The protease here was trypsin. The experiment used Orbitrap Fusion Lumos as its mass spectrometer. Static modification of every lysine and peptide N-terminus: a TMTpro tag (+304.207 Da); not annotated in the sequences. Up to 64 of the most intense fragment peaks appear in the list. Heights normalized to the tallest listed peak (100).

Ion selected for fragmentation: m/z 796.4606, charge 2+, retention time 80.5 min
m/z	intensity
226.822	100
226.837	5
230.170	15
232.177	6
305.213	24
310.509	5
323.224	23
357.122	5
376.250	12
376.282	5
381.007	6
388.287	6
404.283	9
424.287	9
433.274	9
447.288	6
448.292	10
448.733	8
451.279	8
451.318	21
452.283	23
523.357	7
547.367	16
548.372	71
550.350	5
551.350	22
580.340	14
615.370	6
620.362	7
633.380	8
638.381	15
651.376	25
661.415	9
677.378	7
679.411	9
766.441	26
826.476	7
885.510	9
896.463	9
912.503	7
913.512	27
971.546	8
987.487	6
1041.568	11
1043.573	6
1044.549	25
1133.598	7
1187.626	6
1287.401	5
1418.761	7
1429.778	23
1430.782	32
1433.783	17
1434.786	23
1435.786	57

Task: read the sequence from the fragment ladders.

Neutral precursor mass: 1590.907 Da, from m/z 796.4606 at charge 2+.

y ions read from the C-terminal end; the starting point is water plus a proton (19.018):
y1 451.318: +432.300 = K(+304.21)
y2 548.372: +97.054 = P
y3 679.411: +131.039 = M
y4 826.476: +147.065 = F
y6 1041.568: +215.092 = maybe N + T, or Q + S; order not shown
Whole peptide (MH+) minus the last y ion: 550.35 = maybe F + V, after taking off the terminal +304.21; order not shown

Stepping through the b ions from the N-terminus, beginning from a proton (1.007):
b1 452.283: +451.276 = F with the terminal +304.21
b2 551.350: +99.067 = V
b3 638.381: +87.031 = S
b4 766.441: +128.060 = Q
b5 913.512: +147.071 = F
b6 1044.549: +131.037 = M
MH+ - H2O - last b ion: 529.35 = maybe K(+304.21) + P; order not shown

We match the spectrum to FVSQFMPK, calculated mass 1590.909 Da.

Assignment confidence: almost certain, 99%
Peak labels:
- 451.318: y1 +K
- 548.372: y2 +P
- 679.411: y3 +M
- 826.476: y4 +F
- 1041.568: y6 +SQ
- 452.283: b1 +F
- 551.350: b2 +V
- 638.381: b3 +S
- 766.441: b4 +Q
- 913.512: b5 +F
- 1044.549: b6 +M
- 424.287: a1
- 523.357: a2
- 885.510: a5
- 305.213: cleaved tag